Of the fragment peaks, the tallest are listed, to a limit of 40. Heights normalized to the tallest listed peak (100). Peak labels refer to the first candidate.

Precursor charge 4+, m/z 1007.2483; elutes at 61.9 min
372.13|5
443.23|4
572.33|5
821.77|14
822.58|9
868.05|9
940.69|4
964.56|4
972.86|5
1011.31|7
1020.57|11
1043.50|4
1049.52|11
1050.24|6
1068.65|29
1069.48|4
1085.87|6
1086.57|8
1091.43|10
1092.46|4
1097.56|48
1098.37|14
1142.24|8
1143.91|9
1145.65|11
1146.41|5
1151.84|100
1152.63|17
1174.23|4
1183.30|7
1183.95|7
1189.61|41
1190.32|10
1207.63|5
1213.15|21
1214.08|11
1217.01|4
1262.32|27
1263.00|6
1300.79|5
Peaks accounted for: 572.33 -> y4 | 1020.57 -> y8 | 1143.91 -> y19++ | 868.05 -> y22+++ | 1011.31 -> y26+++ | 1049.52 -> y27+++ | 1097.56 -> y29+++ | 1213.15 -> y32+++ | 1262.32 -> y33+++ | 372.13 -> b3-NH3 | 443.23 -> b4-NH3 | 1091.43 -> b10-H2O or y29-H2O+++ | 1151.84 -> y30+++ or b31+++ | 1189.61 -> y31+++ or y10-NH3
Best candidate: QLFALYSGNDVTDISDDRFPKPPEIAN[Deamidated]GYVEHLFR picked at isotope +1
Probability: 0.65
Other contenders: QLFALYSGN[Deamidated]DVTDISDDRFPKPPEIAN[Deamidated]GYVEHLFR (0.10); something else (0.25)
Neutral mass: 4024.964 Da (M+1 peak)

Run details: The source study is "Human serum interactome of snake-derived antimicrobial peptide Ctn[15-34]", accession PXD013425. In terms of species, the sample is from Homo sapiens. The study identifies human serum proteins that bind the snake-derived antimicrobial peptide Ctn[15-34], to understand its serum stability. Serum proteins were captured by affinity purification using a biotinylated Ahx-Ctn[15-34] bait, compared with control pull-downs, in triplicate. Protein digestion was performed with trypsin. Mass spectrometer: LTQ Orbitrap Velos. Fragmentation method: CID. Expect fragment mass errors of up to 0.5 m/z.